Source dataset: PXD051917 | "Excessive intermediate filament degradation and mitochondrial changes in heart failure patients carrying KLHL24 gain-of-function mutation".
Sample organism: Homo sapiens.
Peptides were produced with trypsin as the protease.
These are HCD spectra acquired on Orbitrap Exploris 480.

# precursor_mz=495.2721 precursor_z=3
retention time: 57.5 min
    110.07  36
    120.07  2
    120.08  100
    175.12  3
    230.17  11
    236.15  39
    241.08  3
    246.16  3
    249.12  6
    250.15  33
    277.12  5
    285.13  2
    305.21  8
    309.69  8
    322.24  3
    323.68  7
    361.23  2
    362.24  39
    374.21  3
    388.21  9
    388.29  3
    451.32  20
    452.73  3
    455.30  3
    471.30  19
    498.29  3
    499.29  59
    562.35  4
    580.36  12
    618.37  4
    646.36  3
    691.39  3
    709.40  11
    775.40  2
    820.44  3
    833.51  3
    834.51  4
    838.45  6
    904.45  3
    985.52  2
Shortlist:
1) [+304.2071]-GHFEEEK[+304.2071] (0.99)
Modified residues: a TMTpro tag on the N-terminus and a TMTpro tag on K7
Calculated monoisotopic mass: 1482.7964 Da
Precursor error: -1.3 ppm
Intensity explained: 81%
Backbone bonds with an ion: 6 of 6
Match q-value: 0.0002
Protein: Nuclear mitotic apparatus protein 1 (NUMA1, Q14980)
Residues: 455-461
Taxon: Homo sapiens
Order not shown by the fragments: none
Labelled peaks:
    110.07  36 [imm(H)]
    120.07  2 [?]
    120.08  100 [imm(F)]
    175.12  3 [?]
    230.17  11 [?]
    236.15  39 [?]
    241.08  3 [?]
    246.16  3 [?]
    249.12  6 [int(FE-CO)]
    250.15  33 [b2^2]
    277.12  5 [int(FE)]
    285.13  2 [int(HF)]
    305.21  8 [tag ion]
    309.69  8 [?]
    322.24  3 [?]
    323.68  7 [b3^2]
    361.23  2 [?]
    362.24  39 [b1]
    374.21  3 [?]
    388.21  9 [b4^2]
    388.29  3 [?]
    451.32  20 [y1]
    452.73  3 [b5^2]
    455.30  3 [?]
    471.30  19 [a2]
    498.29  3 [?]
    499.29  59 [b2]
    562.35  4 [y2-H2O]
    580.36  12 [y2]
    618.37  4 [a3]
    646.36  3 [b3]
    691.39  3 [y3-H2O]
    709.40  11 [y3]
    775.40  2 [b4]
    820.44  3 [y4-H2O]
    833.51  3 [?]
    834.51  4 [?]
    838.45  6 [y4]
    904.45  3 [b5]
    985.52  2 [y5]